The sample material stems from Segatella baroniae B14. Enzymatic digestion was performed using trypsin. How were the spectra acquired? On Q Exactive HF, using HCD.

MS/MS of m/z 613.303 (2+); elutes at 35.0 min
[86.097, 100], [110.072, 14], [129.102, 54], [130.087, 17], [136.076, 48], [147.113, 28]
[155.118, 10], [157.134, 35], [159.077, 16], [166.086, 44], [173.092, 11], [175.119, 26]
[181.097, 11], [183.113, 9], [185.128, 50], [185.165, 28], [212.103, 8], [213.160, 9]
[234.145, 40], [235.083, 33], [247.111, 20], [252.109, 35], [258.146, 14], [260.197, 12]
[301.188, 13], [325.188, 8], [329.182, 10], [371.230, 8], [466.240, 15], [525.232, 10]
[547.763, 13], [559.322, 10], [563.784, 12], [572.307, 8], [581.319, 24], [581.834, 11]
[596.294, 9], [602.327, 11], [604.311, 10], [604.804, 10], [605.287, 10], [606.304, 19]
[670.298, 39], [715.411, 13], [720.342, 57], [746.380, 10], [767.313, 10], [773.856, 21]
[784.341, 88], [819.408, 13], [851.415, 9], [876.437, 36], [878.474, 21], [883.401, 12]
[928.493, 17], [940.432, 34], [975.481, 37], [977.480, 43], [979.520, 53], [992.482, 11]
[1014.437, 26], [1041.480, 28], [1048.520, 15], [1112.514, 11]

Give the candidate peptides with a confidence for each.
IATGVNGM[Oxidation]YQR (prob. 99%)

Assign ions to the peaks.
86.10 = imm. L/I, 136.08 = imm. Y, 157.13 = a2, 175.12 = y1, 185.13 = b2, 258.15 = int. TGV, 325.19 = b4-H2O, 329.18 = int. ATGV, 466.24 = y3, 606.30 = y5-CH4SO, 670.30 = y5, 720.34 = y6-CH4SO, 767.31 = y6-NH3, 784.34 = y6, 819.41 = y7-CH4SO, 876.44 = y8-CH4SO, 883.40 = y7, 940.43 = y8, 977.48 = y9-CH4SO, 1041.48 = y9, 1048.52 = y10-CH4SO, 1112.51 = y10

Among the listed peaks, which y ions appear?
y1, y3, y5, y6, y7, y8, y9 and y10.